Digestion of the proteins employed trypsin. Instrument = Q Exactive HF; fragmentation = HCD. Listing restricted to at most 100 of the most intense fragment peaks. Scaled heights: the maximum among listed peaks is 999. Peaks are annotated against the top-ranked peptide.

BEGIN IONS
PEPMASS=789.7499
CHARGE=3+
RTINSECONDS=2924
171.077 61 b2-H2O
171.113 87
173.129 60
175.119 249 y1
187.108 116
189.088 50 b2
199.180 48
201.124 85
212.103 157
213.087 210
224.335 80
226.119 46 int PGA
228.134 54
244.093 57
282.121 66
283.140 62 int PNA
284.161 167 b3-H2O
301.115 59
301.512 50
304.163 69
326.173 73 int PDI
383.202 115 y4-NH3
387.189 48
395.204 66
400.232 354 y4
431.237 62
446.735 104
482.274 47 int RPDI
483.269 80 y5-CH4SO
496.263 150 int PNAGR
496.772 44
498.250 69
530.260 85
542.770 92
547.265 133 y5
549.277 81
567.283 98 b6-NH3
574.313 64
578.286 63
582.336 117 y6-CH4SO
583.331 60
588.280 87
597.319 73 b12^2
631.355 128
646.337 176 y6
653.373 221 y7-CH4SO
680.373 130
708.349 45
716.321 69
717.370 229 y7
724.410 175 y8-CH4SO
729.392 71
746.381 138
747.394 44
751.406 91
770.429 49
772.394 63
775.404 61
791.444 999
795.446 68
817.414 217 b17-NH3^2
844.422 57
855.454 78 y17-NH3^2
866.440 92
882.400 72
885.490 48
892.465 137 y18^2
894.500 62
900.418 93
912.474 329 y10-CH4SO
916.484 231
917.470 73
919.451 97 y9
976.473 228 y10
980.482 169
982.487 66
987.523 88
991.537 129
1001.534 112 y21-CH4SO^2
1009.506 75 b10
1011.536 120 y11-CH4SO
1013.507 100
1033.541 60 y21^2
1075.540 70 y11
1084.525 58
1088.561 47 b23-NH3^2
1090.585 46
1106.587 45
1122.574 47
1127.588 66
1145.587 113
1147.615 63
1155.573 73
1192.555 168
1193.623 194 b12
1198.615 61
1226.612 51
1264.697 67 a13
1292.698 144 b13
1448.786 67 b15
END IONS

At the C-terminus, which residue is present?
Residue: arginine (R).

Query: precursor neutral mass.
2366.228 Da, found by subtracting 1.00728 from the m/z and multiplying the difference by 3.

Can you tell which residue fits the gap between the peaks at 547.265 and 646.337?
That is a gap of 99.072, so it matches valine (V) (residue mass 99.068).

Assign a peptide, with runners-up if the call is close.
STLPNAGRPDIAVVGMAAVM[Oxidation]PGAR (0.99)

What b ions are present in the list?
b2, b10, b12, b13 and b15.